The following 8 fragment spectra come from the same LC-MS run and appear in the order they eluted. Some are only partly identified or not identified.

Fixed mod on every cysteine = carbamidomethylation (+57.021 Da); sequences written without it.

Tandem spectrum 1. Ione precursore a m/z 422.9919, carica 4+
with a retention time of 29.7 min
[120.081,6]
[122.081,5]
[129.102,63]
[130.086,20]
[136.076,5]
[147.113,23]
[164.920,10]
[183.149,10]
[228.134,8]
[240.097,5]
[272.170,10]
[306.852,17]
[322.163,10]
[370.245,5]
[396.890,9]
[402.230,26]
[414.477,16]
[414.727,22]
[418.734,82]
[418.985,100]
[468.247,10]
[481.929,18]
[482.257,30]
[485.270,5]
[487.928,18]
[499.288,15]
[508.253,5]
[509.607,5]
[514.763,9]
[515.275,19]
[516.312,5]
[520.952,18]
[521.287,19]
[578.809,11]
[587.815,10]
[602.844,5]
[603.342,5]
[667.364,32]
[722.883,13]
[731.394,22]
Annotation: 120.08 [imm(F)], 129.10 [y1-H2O], 130.09 [y1-NH3], 147.11 [y1], 228.13 [internal VQ], 370.25 [y3-H2O], 402.23 [y9+++], 418.73 [p-NH3++++], 418.99 [p-NH3++++ isotope], 468.25 [b4-NH3], 485.27 [b4], 487.93 [y11+++], 499.29 [y4-NH3], 514.76 [b8-NH3++], 516.31 [y4], 520.95 [y12+++], 521.29 [y12+++ isotope], 578.81 [b9-NH3++], 602.84 [y9++], 603.34 [y9++ isotope], 667.36 [y10++], 722.88 [y11-NH3++], 731.39 [y11++]
Top hit: KVQEFREQKQQLK
Assignment confidence: confident
Other candidates: -
Molecular formula: C74H125N23O22
Precursor error: +0.9 ppm
Species: Homo sapiens
Order taken from the database: F5-K9, Q10-L12

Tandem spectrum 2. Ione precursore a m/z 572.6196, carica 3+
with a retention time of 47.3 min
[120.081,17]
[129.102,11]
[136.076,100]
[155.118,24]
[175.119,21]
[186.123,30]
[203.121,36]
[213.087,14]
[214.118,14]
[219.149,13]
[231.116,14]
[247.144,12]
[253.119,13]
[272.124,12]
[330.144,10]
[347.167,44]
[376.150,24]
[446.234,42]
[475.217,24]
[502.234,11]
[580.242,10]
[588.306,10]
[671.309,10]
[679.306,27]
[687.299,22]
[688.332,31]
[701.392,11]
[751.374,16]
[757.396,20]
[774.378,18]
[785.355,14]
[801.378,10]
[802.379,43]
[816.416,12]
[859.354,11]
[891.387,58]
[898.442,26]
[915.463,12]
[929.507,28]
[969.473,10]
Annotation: 175.12 [y1], 203.12 [a2], 231.12 [b2], 272.12 [internal GVD], 347.17 [y3], 446.23 [y4], 502.23 [b5], 671.31 [y6-NH3], 688.33 [y6], 785.36 [y7-NH3], 801.38 [b8], 802.38 [y7], 898.44 [y8-NH3], 915.46 [y8], 969.47 [y9-NH3]
Top hit: VMGVDVQ[Deamidated]ALNNQVGDR
Assignment confidence: confident
Other candidates: -
Molecular formula: C70H118N22O26S
Precursor error: +3.6 ppm
Species: Homo sapiens
Order taken from the database: V1-M2, G3-D5, V6-A8, N11-Q12, G14-D15

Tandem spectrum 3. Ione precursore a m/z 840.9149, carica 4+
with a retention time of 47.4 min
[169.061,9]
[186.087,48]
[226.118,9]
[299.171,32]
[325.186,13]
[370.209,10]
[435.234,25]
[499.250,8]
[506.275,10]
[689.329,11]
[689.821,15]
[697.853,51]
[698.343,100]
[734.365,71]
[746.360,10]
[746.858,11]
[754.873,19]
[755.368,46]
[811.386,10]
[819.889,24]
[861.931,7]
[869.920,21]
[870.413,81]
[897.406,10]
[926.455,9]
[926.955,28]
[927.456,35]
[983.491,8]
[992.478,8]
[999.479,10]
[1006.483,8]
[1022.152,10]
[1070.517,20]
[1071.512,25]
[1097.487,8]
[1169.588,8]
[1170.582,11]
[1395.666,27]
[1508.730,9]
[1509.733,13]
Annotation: 169.06 [b2-NH3], 186.09 [b2], 226.12 [internal PQ], 299.17 [b3], 325.19 [internal PQV], 370.21 [b4], 435.23 [y3], 499.25 [b5], 506.28 [y4], 689.33 [b13-H2O++], 689.82 [b13-NH3++], 697.85 [y12++], 734.37 [y6], 746.36 [b14-NH3++], 746.86 [y13-NH3++], 754.87 [b14++], 755.37 [y13++], 819.89 [y14++], 861.93 [b16++], 870.41 [y15++], 926.46 [b17++], 926.96 [y16++], 927.46 [y16++ isotope], 983.49 [y17++], 999.48 [y8], 1070.52 [y9], 1071.51 [y9 isotope], 1169.59 [y10], 1170.58 [y10 isotope], 1508.73 [b14], 1509.73 [y13]
Top hit: ANLAEIQHQSTSDLLTEN[Deamidated]PQVAQHPMAPYR
Assignment confidence: possible
Other candidates: ANLAEIQHQSTSDLLTENPQ[Deamidated]VAQHPMAPYR - unlikely
Too few site-determining ions to place the modification firmly.
Species: Homo sapiens

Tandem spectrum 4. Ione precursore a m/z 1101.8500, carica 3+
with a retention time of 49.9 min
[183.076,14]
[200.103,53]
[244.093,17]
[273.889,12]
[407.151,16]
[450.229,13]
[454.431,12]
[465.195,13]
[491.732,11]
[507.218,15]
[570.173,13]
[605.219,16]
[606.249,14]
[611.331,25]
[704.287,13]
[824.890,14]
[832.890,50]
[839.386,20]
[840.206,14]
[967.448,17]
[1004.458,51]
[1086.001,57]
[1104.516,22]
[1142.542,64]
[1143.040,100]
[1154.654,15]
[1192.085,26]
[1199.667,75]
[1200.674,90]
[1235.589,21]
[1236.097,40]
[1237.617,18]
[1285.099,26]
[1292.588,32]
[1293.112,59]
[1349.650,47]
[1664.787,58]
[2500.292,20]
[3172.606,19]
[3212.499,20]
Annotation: 183.08 [b2-NH3], 200.10 [b2], 244.09 [internal QD], 450.23 [y4], 507.22 [internal YTNQ], 606.25 [b5], 832.89 [y14++], 839.39 [y7], 967.45 [y8], 1004.46 [y17++], 1086.00 [y18++], 1104.52 [y9], 1142.54 [y19++], 1143.04 [y19++ isotope], 1192.09 [y20++], 1235.59 [y21++], 1236.10 [y21++ isotope], 1293.11 [y22++], 1349.65 [y23++], 1664.79 [y14]
Top hit: AQQDYLN[Deamidated]SVIYTNQPTAQYHQQFNTSSR
Assignment confidence: probable
Other candidates: -
Molecular formula: C143H211N41O50
Precursor error: +1.6 ppm
Species: Homo sapiens
Order taken from the database: A1-Q2, Q3-Y5, T12-Q14, P15-Y19, Q22-N24, T25-R28

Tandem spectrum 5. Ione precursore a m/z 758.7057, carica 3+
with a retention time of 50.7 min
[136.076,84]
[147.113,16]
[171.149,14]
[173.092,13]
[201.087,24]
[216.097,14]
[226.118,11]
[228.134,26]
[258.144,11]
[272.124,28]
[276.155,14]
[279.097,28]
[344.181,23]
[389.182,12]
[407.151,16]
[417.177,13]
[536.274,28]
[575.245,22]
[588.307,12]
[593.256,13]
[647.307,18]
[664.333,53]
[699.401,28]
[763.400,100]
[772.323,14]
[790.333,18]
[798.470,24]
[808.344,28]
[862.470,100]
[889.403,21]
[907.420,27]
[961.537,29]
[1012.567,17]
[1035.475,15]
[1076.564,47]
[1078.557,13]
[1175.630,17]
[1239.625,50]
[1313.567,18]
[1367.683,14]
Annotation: 136.08 [imm(Y)], 147.11 [y1], 173.09 [a2], 201.09 [b2], 216.10 [internal SQ], 228.13 [internal QV], 258.14 [y2-H2O], 272.12 [b3], 276.16 [y2], 279.10 [internal YD], 389.18 [internal QM[Oxidation]L], 417.18 [b4-H2O], 536.27 [y4], 575.25 [b6-H2O], 593.26 [b6], 647.31 [y5-NH3], 664.33 [y5], 699.40 [y6-CH4SO], 763.40 [y6], 790.33 [b8-H2O], 798.47 [y7-CH4SO], 808.34 [b8], 862.47 [y7], 889.40 [b9-H2O], 907.42 [b9], 961.54 [y8], 1012.57 [y9-CH4SO], 1035.48 [b10], 1076.56 [y9], 1175.63 [y10-CH4SO], 1239.63 [y10], 1313.57 [b12], 1367.68 [y11]
Top hit: EAAYGTSQVQYDVVVQM[Oxidation]LEK
Assignment confidence: confident
Other candidates: -
Molecular formula: C99H156N24O35S
Precursor error: +2.9 ppm
Species: Homo sapiens
Order taken from the database: E1-A2, Y4-T6, S7-Q8, M17-L18

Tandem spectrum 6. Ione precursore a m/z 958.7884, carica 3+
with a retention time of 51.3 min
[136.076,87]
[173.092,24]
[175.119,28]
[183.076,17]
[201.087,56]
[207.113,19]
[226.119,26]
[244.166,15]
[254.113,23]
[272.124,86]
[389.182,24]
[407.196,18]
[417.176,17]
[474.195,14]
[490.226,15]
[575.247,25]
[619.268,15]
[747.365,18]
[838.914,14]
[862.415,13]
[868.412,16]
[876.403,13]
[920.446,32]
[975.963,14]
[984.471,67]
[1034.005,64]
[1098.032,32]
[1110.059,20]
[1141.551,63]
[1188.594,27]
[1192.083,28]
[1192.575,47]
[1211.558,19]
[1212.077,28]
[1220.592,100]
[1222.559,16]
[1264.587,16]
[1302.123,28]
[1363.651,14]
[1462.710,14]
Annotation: 136.08 [imm(Y)], 173.09 [a2], 175.12 [y1], 183.08 [b2-H2O], 201.09 [b2], 254.11 [b3-H2O], 272.12 [b3], 389.18 [internal QM[Oxidation]L], 417.18 [b4-H2O], 474.20 [b5-H2O], 490.23 [y4], 575.25 [b6-H2O], 619.27 [y5], 747.37 [y6], 838.91 [y14++], 868.41 [y22+++], 876.40 [y7], 920.45 [y15++], 975.96 [y16-NH3++], 984.47 [y16++], 1034.01 [y17++], 1098.03 [y18++], 1141.55 [y19++], 1188.59 [y21-CH4SO++], 1192.08 [y20++], 1192.58 [y20++ isotope], 1212.08 [y21-NH3++], 1220.59 [y21++], 1264.59 [y10], 1302.12 [y22++], 1363.65 [y11], 1462.71 [y12]
Top hit: EAAYGTSQVQYDVVVQM[Oxidation]LEKEEADR
Assignment confidence: confident
Other candidates: -
Molecular formula: C122H192N32O46S
Precursor error: +1.5 ppm
Species: Homo sapiens
Order taken from the database: E1-A2, D12-V13, Q16-L18, E22-D24

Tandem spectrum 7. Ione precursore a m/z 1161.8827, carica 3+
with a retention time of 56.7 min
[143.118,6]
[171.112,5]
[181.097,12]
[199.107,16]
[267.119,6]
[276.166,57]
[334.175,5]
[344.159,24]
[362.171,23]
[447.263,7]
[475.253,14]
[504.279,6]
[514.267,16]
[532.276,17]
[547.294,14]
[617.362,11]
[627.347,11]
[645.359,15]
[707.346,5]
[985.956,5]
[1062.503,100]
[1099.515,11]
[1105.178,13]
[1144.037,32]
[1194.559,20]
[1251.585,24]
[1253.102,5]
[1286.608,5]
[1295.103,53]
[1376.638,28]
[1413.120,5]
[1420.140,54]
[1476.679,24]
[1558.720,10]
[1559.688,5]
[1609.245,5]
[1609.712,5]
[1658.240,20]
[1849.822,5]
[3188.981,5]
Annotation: 143.12 [a2], 171.11 [b2], 181.10 [internal PT-H2O], 199.11 [internal PT], 276.17 [y2], 344.16 [internal PTY-H2O], 362.17 [internal PTY], 475.25 [internal LPTY], 504.28 [a5], 514.27 [b5-H2O], 532.28 [b5], 547.29 [y4], 617.36 [a6], 627.35 [b6-H2O], 645.36 [b6], 1062.50 [y19++], 1105.18 [y29+++], 1144.04 [y20++], 1194.56 [y21++], 1251.59 [y22++], 1295.10 [y23++], 1376.64 [y24++], 1420.14 [y25++], 1476.68 [y26++]
Top hit: GLPTYLSYSNTYPGPASLQYFSGEDLDRDTR
Assignment confidence: probable
Other candidates: -
Molecular formula: C155H227N39O53
Precursor error: -0.1 ppm
Species: Homo sapiens
Order taken from the database: G1-L2, P3-Y5, P13-D27, R28-D29, T30-R31

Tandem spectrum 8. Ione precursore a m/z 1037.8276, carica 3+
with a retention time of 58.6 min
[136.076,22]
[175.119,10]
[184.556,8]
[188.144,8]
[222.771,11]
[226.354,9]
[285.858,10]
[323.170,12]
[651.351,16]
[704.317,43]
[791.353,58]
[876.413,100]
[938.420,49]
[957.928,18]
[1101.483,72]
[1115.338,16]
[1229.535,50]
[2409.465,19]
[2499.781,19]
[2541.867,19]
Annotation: 136.08 [imm(Y)], 175.12 [y1], 323.17 [internal PGPA], 704.32 [y6], 791.35 [y7], 876.41 [y16++], 938.42 [y8], 957.93 [y17++], 1101.48 [y9], 1229.54 [y10]
Top hit: GLPTYLSYSNTYPGPASLQYFSGEDLDR
Assignment confidence: probable
Other candidates: -
Molecular formula: C141H203N33O47
Precursor error: +3.2 ppm
Species: Homo sapiens
Order taken from the database: G1-T11, P13-L18, G23-D27

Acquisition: Derived from Homo sapiens. Digested with trypsin. Fragmentation was carried out by HCD.